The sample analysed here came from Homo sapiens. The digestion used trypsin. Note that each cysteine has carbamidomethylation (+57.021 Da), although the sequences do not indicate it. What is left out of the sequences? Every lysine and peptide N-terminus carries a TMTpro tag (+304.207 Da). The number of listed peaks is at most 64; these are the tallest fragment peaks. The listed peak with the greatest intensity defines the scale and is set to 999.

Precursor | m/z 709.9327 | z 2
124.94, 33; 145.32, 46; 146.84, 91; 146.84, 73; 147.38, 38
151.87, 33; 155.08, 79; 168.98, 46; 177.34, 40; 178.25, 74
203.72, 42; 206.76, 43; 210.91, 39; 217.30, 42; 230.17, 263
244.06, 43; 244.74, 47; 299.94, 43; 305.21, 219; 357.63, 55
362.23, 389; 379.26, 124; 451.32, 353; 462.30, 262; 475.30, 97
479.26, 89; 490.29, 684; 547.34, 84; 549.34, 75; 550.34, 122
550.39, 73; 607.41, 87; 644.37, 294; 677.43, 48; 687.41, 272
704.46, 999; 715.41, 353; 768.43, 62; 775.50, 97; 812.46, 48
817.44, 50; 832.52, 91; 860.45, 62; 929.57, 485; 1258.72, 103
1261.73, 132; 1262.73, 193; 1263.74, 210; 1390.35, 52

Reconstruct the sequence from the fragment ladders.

The precursor is at m/z 709.9327, its charge is 2+, and its neutral mass is 1417.851 Da.

y ions read from the C-terminal end; the starting point is water plus a proton (19.018):
y1 451.32: +432.30 = K(+304.21)
y2 550.39: +99.07 = V
y3 607.41: +57.02 = G
y4 704.46: +97.05 = P
y5 775.50: +71.04 = A
y6 832.52: +57.02 = G
y7 929.57: +97.05 = P
Last y ion to MH+: 489.29 = maybe A + N, or G + Q, after taking off the terminal +304.21; order not shown

Series: b; read from: N-terminus; start: a proton (1.007):
b1 362.23: +361.22 = G with the terminal +304.21
b2 490.29: +128.06 = Q
b4 644.37: +154.08 = maybe G + P; order not shown
b5 715.41: +71.04 = A
b6 812.46: +97.05 = P
From the last b ion to the whole peptide (MH+ - H2O): 588.39 = maybe K(+304.21) + R; order not shown

Sequence matched: GQPGAPGVK (theoretical mass 1417.854 Da).

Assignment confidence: 0.99
Peak assignments:
155.08 → internal PG
305.21 → tag ion
362.23 → b1
451.32 → y1
462.30 → a2
479.26 → internal PGAPGV
490.29 → b2
550.39 → y2
607.41 → y3
644.37 → b4
687.41 → a5
704.46 → y4
715.41 → b5
775.50 → y5
812.46 → b6
832.52 → y6
929.57 → y7